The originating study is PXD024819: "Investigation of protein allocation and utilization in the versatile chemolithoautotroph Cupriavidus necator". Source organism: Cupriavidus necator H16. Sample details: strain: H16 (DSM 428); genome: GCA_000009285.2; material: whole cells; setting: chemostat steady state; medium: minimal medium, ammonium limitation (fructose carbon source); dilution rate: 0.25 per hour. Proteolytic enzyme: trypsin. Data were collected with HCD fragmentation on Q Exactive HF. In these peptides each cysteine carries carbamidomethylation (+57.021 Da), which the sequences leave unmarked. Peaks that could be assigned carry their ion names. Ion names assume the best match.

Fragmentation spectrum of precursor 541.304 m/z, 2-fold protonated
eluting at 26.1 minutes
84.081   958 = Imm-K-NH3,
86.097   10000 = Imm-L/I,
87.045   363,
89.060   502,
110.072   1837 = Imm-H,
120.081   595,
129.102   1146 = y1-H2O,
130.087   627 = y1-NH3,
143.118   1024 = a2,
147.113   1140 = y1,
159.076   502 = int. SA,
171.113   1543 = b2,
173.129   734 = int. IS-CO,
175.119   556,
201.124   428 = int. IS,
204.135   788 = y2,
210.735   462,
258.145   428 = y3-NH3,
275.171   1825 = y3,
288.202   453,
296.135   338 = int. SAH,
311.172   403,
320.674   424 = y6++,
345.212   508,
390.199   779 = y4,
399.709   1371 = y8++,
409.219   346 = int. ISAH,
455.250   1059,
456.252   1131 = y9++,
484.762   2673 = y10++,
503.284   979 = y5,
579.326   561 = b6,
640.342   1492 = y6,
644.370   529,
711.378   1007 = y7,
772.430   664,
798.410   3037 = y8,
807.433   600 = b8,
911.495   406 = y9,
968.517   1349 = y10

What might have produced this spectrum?
IGISAHIDAGK (0.99)

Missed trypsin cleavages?
There are none.

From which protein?
Elongation factor G (fusA, Q0K611), residues 13 to 23.

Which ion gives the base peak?
The peak at m/z 86.097 comes from Imm-L/I, that is, the immonium ion of leucine or isoleucine.

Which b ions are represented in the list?
b2, b6 and b8.